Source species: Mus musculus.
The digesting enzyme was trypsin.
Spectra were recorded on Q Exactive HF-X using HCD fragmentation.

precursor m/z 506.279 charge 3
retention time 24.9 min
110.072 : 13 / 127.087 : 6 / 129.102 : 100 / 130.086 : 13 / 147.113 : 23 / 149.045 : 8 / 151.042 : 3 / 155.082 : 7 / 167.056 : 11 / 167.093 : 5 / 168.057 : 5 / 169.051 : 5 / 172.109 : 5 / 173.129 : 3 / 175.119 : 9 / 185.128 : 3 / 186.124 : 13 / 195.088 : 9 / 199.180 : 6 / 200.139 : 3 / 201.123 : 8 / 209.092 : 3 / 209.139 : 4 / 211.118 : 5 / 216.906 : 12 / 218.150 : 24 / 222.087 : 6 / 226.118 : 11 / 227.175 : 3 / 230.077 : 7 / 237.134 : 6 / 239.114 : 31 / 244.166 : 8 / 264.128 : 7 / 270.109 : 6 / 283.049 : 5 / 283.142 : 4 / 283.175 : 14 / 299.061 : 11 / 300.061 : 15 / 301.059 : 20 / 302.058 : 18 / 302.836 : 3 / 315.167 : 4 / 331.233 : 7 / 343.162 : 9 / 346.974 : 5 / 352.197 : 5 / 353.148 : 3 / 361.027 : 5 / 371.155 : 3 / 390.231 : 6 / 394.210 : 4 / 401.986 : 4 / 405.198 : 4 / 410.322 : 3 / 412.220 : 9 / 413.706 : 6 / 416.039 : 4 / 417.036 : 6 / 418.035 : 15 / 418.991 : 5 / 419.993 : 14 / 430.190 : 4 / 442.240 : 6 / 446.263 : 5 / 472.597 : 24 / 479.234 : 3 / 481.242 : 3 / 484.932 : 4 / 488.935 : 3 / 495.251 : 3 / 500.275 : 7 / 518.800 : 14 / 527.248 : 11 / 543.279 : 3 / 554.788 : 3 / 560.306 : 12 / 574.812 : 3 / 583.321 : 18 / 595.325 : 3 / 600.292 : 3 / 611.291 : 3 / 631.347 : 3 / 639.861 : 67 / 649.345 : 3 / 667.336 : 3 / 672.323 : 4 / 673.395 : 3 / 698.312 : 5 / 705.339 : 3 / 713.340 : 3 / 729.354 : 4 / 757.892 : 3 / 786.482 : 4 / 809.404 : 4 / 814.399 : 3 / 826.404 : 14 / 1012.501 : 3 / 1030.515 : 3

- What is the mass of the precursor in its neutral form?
  Neutral mass = 3 × (m/z − 1.00728) = 1515.815 Da.

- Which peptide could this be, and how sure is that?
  {"THLEKEIATYRR": "very high, 99%"}

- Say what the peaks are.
  y10++: 639.861
b2: 239.114
y11+++: 472.597
y9++: 583.321
y8++: 518.800
imm(H): 110.072
y1: 175.119
parent-H2O+++: 500.275
y6++: 390.231
a2: 211.118
b3: 352.197
y10-NH3++: 631.347
y9-NH3++: 574.812
y5-NH3: 649.345
b4: 481.242